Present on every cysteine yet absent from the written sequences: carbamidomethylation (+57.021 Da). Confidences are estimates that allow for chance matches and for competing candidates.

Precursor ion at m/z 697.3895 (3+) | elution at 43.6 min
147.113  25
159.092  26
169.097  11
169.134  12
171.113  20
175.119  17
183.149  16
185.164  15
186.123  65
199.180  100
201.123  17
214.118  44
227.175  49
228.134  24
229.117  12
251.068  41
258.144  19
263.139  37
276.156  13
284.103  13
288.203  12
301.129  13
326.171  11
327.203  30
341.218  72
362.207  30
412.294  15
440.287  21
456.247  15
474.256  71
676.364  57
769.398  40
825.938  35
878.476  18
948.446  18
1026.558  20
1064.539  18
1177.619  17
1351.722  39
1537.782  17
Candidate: no confident match
Neutral mass: 2089.147 Da

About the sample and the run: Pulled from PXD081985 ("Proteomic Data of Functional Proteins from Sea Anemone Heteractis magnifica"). Recorded for this sample: organism: Heteractis magnifica; material: tentacle tissue. The proteins had been digested by trypsin. Fragmentation: HCD; instrument: Q Exactive.